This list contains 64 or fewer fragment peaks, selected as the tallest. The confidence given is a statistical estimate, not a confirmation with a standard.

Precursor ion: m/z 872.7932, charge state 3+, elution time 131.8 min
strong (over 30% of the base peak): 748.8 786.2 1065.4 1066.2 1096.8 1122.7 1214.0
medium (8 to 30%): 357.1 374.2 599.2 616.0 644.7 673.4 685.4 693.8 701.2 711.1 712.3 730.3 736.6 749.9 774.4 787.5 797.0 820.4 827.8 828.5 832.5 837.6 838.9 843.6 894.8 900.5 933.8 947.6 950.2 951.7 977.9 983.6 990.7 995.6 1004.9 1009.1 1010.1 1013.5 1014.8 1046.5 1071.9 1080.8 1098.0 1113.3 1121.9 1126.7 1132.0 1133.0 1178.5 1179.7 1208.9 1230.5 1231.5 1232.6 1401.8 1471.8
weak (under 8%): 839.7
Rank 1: [Acetyl]-SQKEVADFGLIGLAVM[Oxidation]GQNLILNGA
Reliability: 99%
Modifications: acetylation on the N-terminus and oxidation on M16
Formula: C115H190N30O37S
Calculated mass: 2615.3629 Da
Error: -2.0 ppm
Intensity explained: 29%
Source protein: 6-phosphogluconate dehydrogenase, decarboxylating (SPBC660.16, P78812)
Protein positions: 2-26
Protein's organism: Schizosaccharomyces pombe
Observed mass: 2615.358 Da
Order taken from the database: S1-A6, D7-F8, G9-I11, M16-N19, N23-A25
Fragment matches: 374.2 [y4], 1046.5 [y10], 685.4 [b6], 947.6 [b8], 1230.5 [b11], 616.0 [b11++], 644.7 [b12++], 701.2 [b13++], 1471.8 [b14], 736.6 [b14++], 786.2 [b15++], 1009.1 [b19++], 1065.4 [b20++], 1178.5 [b22++], 357.1 [y4-NH3], 1113.3 [b21-H2O++], 1231.5 [b11 iso1]

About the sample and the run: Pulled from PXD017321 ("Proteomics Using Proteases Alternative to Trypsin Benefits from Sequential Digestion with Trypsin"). Origin (species): Schizosaccharomyces pombe OY26. The sample: strain: oy26; material: whole cell lysate; extract: in-gel digest with AspN. Protease: Asp-N. The instrument was LTQ Orbitrap Elite, and the fragmentation method was CID. The fragment scans are low resolution (about ±0.5 m/z).